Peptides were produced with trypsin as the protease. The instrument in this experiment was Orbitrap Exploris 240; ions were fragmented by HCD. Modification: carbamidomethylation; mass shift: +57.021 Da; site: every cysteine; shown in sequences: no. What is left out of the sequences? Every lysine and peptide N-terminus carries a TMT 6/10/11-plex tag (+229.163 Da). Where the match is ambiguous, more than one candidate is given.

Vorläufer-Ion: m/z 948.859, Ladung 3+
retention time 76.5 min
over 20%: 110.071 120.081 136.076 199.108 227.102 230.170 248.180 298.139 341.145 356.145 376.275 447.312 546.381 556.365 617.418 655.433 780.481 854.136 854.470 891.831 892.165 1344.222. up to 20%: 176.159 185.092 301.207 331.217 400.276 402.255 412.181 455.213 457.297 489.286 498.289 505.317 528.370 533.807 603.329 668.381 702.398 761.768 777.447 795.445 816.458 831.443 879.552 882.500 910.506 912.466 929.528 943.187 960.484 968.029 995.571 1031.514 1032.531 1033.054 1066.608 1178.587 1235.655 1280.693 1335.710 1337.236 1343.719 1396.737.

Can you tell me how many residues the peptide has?
Residue count: 19.

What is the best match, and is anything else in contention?
TASNVEEAFINTAKEIYEK
Est. probability: 0.99

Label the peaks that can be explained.
| m/z | ion |
|---|---|
| 376.275 | y(1) +K |
| 505.317 | y(2) +E |
| 668.381 | y(3) +Y |
| 910.506 | y(5) +EI |
| 777.447 | y(9)++ |
| 331.217 | b(1) +T |
| 402.255 | b(2) +A |
| 489.286 | b(3) +S |
| 603.329 | b(4) +N |
| 702.398 | b(5) +V |
| 831.443 | b(6) +E |
| 960.484 | b(7) +E |
| 1031.514 | b(8) +A |
| 1178.587 | b(9) +F |
| 968.029 | b(14)++ |
| 943.187 | parent-NH3+++ |
| 120.081 | imm. F |
| 136.076 | imm. Y |
| 230.170 | intact tag |

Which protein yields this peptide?
Ras-related protein Rab-2A (Rab2a, P53994), residues 152 to 170.